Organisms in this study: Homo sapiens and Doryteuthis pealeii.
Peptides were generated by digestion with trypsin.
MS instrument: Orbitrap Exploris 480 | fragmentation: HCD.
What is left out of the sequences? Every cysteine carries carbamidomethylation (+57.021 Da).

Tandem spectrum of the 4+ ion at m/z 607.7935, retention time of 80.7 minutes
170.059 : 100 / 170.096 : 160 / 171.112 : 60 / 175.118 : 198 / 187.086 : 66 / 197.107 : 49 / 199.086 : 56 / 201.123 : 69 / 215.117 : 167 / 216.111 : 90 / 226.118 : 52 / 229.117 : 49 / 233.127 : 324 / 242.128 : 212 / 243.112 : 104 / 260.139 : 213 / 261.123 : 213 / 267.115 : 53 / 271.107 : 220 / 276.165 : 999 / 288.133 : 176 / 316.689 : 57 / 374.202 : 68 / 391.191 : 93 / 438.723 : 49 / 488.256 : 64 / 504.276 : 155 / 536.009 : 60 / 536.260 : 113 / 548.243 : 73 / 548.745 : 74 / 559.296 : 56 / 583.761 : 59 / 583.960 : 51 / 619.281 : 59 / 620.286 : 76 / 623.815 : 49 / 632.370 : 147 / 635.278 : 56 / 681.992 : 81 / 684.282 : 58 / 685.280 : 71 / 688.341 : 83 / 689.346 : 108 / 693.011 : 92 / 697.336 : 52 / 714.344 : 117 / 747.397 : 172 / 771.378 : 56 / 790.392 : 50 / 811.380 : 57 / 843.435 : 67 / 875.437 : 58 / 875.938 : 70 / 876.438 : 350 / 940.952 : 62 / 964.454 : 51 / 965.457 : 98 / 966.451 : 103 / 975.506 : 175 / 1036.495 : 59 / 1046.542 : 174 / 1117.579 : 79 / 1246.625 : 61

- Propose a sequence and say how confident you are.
  WTPYMKDIM(ox)EAAVEDKLDTR (confident, 98%)

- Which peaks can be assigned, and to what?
  171.11 (internal-AV) | 175.12 (y(1)) | 201.12 (internal-DI-CO) | 229.12 (internal-DI) | 233.13 (internal-PY-CO) | 260.14 (a(2)) | 261.12 (internal-PY) | 276.17 (y(2)) | 288.13 (b(2)) | 316.69 (y(5) 2+) | 374.20 (y(6) 2+) | 391.19 (y(3)) | 438.72 (y(7) 2+) | 488.26 (y(8) 2+) | 504.28 (y(4)) | 536.01 (y(18) 4+) | 536.26 (y(18) 4+ M+1) | 548.24 (b(4)) | 559.30 (y(10) 2+) | 583.96 (y(15) 3+) | 623.82 (y(11) 2+) | 632.37 (y(5)) | 681.99 (y(17) 3+) | 697.34 (y(12) 2+) | 714.34 (y(18) 3+) | 747.40 (y(6)) | 811.38 (y(14) 2+) | 843.44 (y(15)-CH4SO 2+) | 875.44 (y(15) 2+) | 875.94 (y(15) 2+ M+1) | 876.44 (y(7)) | 940.95 (y(16) 2+) | 975.51 (y(8)) | 1046.54 (y(9)) | 1117.58 (y(10)) | 1246.63 (y(11))